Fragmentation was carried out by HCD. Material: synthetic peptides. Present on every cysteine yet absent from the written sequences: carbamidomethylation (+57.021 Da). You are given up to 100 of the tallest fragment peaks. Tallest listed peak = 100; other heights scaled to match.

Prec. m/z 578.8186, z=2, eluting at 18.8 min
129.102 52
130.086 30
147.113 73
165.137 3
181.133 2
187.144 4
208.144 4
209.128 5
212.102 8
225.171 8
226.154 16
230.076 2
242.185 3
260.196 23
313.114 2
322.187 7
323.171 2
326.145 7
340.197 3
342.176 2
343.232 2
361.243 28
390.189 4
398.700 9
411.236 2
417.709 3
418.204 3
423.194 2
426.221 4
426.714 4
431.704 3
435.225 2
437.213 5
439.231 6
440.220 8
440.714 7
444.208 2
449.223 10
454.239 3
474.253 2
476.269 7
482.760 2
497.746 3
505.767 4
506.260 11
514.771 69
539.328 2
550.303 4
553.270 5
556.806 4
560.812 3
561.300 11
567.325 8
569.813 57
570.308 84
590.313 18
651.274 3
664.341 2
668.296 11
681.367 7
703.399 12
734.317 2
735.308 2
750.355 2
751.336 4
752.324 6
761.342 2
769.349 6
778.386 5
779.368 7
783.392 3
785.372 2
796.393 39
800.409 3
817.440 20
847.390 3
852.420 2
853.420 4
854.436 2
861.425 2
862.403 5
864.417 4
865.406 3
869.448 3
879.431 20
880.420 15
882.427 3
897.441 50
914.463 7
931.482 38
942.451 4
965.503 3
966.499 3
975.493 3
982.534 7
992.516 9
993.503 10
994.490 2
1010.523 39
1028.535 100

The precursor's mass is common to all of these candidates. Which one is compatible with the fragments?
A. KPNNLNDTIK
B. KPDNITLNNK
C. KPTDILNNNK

Select A (KPNNLNDTIK). Ion matches (b and y): 21 for A, 7 for B and 7 for C.

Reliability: 99%
Annotated peaks: 129.102 is y1-H2O, 130.086 is y1-NH3, 147.113 is y1, 208.144 is b2-H2O, 209.128 is b2-NH3, 212.102 is int. PN, 226.154 is b2, 230.076 is int. ND, 242.185 is y2-H2O, 260.196 is y2, 322.187 is b3-H2O, 323.171 is b3-NH3, 326.145 is int. PNN, 340.197 is b3, 342.176 is int. NNL, 343.232 is y3-H2O, 361.243 is y3, 390.189 is b7-NH3^2, 398.700 is b7^2, 437.213 is b4-NH3, 439.231 is int. PNNL, 440.220 is b8-H2O^2, 440.714 is b8-NH3^2, 444.208 is int. LNDT, 449.223 is b8^2, 454.239 is b4, 476.269 is y4, 505.767 is b9^2, 506.260 is y9-NH3^2, 514.771 is y9^2, 539.328 is a5, 553.270 is int. PNNLN, 567.325 is b5, 569.813 is p-H2O^2, 570.308 is p-NH3^2, 590.313 is y5, 664.341 is b6-NH3, 668.296 is int. PNNLND, 681.367 is b6, 703.399 is y6, 778.386 is b7-H2O, 779.368 is b7-NH3, 796.393 is b7, 800.409 is y7-NH3, 817.440 is y7, 869.448 is a8, 879.431 is b8-H2O, 880.420 is b8-NH3, 897.441 is b8, 914.463 is y8-NH3, 931.482 is y8, 982.534 is a9, 992.516 is b9-H2O, 993.503 is b9-NH3, 1010.523 is b9, 1028.535 is y9